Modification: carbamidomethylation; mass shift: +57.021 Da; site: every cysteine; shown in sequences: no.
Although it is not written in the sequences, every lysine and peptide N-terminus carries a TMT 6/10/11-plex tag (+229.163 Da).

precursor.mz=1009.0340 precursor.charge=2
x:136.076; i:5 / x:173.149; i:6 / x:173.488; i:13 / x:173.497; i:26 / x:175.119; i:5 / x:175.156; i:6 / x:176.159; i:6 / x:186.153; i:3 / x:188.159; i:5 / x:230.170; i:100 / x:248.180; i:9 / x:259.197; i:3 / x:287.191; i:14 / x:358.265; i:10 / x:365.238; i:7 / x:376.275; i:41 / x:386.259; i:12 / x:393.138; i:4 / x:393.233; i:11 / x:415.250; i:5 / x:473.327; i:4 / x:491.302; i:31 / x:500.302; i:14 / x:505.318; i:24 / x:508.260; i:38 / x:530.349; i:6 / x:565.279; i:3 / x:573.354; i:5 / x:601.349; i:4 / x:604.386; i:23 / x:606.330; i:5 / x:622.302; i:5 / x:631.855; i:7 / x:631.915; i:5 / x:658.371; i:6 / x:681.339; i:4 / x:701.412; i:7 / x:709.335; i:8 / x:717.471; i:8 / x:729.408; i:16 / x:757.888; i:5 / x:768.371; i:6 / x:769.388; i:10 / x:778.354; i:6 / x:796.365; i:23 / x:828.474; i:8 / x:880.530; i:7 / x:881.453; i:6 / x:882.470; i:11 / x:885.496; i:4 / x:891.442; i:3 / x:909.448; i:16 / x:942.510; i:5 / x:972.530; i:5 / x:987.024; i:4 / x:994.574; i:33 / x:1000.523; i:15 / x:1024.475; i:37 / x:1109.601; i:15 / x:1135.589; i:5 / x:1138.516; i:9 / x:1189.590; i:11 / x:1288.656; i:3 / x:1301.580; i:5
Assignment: YDGGSSINNYIVEK
Confidence in the match: 0.99
PTMs: only the fixed ones; Theoretical neutral mass: 2016.0570 Da; Precursor error: -1.7 ppm; Backbone bonds with an ion: 13 of 13; Observed mass: 2016.053 Da
Assigned peaks: whole tag (230.170) | y1 (376.275) | b2 (508.260) | y6 (994.574) | y2 (505.318) | y3 (604.386) | b6 (796.365) | b7 (909.448) | parent-NH3²⁺ (1000.523) | b1 (393.233) | y1-H2O (358.265) | y4 (717.471) | b5 (709.335) | a1 (365.238) | y5 (880.530) | a6 (768.371) | a7 (881.453) | b6-H2O (778.354) | b4 (622.302) | imm Y (136.076) | a5 (681.339) | b3 (565.279) | b7-H2O (891.442)

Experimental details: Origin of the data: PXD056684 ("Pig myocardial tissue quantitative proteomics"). Sample from Sus scrofa domesticus. Experimental condition: strain: Large White; material: myocardial tissue. The proteins had been digested by trypsin. Fragmentation by HCD; spectra measured on Orbitrap Fusion.